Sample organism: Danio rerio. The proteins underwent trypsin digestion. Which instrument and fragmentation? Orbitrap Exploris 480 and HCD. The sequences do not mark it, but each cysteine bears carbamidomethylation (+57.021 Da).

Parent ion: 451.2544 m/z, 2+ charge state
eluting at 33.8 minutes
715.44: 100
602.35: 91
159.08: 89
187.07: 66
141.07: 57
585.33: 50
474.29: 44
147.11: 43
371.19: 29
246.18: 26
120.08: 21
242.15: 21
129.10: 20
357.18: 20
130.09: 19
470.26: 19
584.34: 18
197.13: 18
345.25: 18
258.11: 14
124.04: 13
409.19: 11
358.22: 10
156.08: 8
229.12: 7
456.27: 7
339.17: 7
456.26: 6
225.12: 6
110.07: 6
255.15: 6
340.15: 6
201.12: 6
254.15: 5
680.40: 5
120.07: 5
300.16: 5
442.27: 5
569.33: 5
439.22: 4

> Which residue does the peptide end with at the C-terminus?
K, lysine.

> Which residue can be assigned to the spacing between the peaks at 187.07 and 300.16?
The spacing of 113.09 matches leucine or isoleucine (L/I), whose residue mass is 113.08.

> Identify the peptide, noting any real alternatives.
{"GEIQEVVK": "99%"}

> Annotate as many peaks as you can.
y1-H2O: 129.10
y1-NH3: 130.09
y1: 147.11
a2: 159.08
b2: 187.07
int(EV-CO): 201.12
int(EV): 229.12
int(IQ): 242.15
y2: 246.18
int(QE): 258.11
b3: 300.16
int(QEV-H2O): 339.17
y3: 345.25
int(QEV): 357.18
y6 2+: 358.22
int(EIQ): 371.19
int(IQEV): 470.26
y4: 474.29
y5-H2O: 584.34
y5-NH3: 585.33
y5: 602.35
y6: 715.44